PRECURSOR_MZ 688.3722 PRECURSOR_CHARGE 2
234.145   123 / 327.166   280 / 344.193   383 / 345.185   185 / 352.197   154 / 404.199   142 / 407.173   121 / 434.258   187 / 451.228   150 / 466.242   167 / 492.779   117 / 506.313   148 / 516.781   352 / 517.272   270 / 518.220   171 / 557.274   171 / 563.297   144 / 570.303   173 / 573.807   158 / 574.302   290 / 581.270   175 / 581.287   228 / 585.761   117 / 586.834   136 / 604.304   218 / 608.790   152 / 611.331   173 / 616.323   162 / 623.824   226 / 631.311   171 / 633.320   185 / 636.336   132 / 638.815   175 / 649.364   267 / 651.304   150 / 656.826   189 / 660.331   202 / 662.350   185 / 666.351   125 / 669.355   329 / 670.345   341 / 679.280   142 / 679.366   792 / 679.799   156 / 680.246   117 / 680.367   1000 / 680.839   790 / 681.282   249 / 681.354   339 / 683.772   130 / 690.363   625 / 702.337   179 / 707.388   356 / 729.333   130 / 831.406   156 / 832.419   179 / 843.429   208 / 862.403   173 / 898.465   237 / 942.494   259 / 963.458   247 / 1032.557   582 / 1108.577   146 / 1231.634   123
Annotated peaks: 234.145 y2+, 327.166 b3-NH3+, 344.193 b3+, 434.258 y4+, 516.781 y10++, 563.297 b11-NH3++, 573.807 y11++, 669.355 b6+, 679.366 precursor-H2O++, 690.363 y7-NH3+, 707.388 y7+, 843.429 b8+, 942.494 b9+, 1032.557 y10+
Candidate peptides:
  KTNPEVSSVSISK (0.99)
Mods: none; Monoisotopic mass: 1374.7355 Da; Intensity explained: 31%; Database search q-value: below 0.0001; Observed mass: 1374.730 Da; Residues whose order the peaks leave open: K1-T2, P4-V6, S10-I11, S12-K13

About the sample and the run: Sample origin: Flavobacterium sp. F52. Sample conditions: strain: DSM2064 (UW101); material: whole cells; medium: minimal A medium with xyloglucan. Proteins were proteolysed with trypsin. These spectra were measured on Orbitrap Fusion.